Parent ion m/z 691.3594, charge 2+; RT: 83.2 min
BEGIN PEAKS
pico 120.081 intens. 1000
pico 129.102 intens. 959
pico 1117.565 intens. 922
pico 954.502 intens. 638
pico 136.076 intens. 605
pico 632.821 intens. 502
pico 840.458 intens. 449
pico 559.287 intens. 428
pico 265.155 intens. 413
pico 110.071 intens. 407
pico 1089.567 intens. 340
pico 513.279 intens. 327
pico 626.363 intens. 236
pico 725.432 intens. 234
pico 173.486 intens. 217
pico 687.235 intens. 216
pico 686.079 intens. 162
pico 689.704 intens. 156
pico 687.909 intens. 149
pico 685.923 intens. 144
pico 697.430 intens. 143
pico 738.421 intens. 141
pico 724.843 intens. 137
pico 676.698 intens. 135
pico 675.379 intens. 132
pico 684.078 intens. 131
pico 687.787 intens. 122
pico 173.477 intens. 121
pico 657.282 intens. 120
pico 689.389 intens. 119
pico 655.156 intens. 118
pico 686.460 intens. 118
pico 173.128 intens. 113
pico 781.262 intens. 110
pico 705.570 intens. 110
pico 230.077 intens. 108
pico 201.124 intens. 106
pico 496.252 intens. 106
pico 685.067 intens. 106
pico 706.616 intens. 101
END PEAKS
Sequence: RQIDLVDNYFV, firm
Modifications: none | Theoretical neutral mass: 1380.7038 Da | Mass error: +0.3 ppm | Explained intensity: 58% | Protein's organism: Homo sapiens | Observed mass: 1380.704 Da | Order not fixed by the main ion series: R1-D4
Assignments:
m/z 120.08: imm. F
m/z 136.08: imm. Y
m/z 230.08: int DN
m/z 265.16: y2
m/z 496.25: b4-NH3
m/z 513.28: b4
m/z 559.29: b9++
m/z 626.36: b5
m/z 632.82: b10++
m/z 725.43: b6
m/z 840.46: b7
m/z 954.50: b8
m/z 1089.57: a9
m/z 1117.57: b9

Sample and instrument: The sample comes from Homo sapiens. Experimental condition: run type: fraction series; strain: SK-N-MC expressing HLA-A*02:01; material: cells; health: Ewing sarcoma; treatment: interferon gamma; dose: 100 IU/mL; time: 24 h; extract: HLA class I peptides (bb7.2 immunoprecipitation); fraction: 8. No protease step here; the peptides were measured undigested. Acquisition: HCD on Orbitrap Fusion.